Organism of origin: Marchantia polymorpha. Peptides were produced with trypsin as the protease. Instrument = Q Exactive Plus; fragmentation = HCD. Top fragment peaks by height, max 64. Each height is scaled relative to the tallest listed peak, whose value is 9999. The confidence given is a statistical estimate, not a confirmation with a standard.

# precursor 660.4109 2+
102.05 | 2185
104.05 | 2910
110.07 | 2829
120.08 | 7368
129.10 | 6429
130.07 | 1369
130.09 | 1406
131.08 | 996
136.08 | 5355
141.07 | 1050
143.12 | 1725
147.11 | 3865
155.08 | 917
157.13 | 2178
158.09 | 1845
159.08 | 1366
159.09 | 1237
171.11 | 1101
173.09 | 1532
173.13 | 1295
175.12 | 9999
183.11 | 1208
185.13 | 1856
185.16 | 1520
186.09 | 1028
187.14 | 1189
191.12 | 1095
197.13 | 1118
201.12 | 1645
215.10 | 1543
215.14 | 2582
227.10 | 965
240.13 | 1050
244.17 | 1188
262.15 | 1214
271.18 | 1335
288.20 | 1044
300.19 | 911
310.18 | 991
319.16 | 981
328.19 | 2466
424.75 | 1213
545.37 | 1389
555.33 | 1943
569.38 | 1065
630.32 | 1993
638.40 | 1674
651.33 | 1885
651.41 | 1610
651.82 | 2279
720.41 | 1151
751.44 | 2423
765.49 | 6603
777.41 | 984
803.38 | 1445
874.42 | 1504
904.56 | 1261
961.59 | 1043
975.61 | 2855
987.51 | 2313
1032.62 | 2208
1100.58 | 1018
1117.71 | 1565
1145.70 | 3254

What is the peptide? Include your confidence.
[+42.0106]-ATIARPVPIALR
Assignment confidence: secure
Alternatives: none found

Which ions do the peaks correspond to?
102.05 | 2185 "none"
104.05 | 2910 "none"
110.07 | 2829 "none"
120.08 | 7368 "none"
129.10 | 6429 "none"
130.07 | 1369 "none"
130.09 | 1406 "none"
131.08 | 996 "none"
136.08 | 5355 "none"
141.07 | 1050 "none"
143.12 | 1725 "none"
147.11 | 3865 "none"
155.08 | 917 "none"
157.13 | 2178 "none"
158.09 | 1845 "y1-17"
159.08 | 1366 "none"
159.09 | 1237 "none"
171.11 | 1101 "none"
173.09 | 1532 "none"
173.13 | 1295 "none"
175.12 | 9999 "y1"
183.11 | 1208 "none"
185.13 | 1856 "none"
185.16 | 1520 "none"
186.09 | 1028 "none"
187.14 | 1189 "none"
191.12 | 1095 "none"
197.13 | 1118 "none"
201.12 | 1645 "none"
215.10 | 1543 "b2"
215.14 | 2582 "none"
227.10 | 965 "none"
240.13 | 1050 "none"
244.17 | 1188 "none"
262.15 | 1214 "none"
271.18 | 1335 "y2-17"
288.20 | 1044 "y2"
300.19 | 911 "a3"
310.18 | 991 "b3-18"
319.16 | 981 "none"
328.19 | 2466 "b3"
424.75 | 1213 "b8^2"
545.37 | 1389 "none"
555.33 | 1943 "b5"
569.38 | 1065 "y5"
630.32 | 1993 "none"
638.40 | 1674 "none"
651.33 | 1885 "none"
651.41 | 1610 "p-18^2"
651.82 | 2279 "none"
720.41 | 1151 "none"
751.44 | 2423 "b7"
765.49 | 6603 "y7"
777.41 | 984 "none"
803.38 | 1445 "none"
874.42 | 1504 "none"
904.56 | 1261 "y8-17"
961.59 | 1043 "b9"
975.61 | 2855 "y9-17"
987.51 | 2313 "none"
1032.62 | 2208 "b10"
1100.58 | 1018 "none"
1117.71 | 1565 "a11"
1145.70 | 3254 "b11"

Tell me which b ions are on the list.
b2, b3, b5, b7, b8, b9, b10 and b11.

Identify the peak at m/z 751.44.
What appears at m/z 751.44 is b7, namely the first 7 residues (ATIARPV), charge 1+.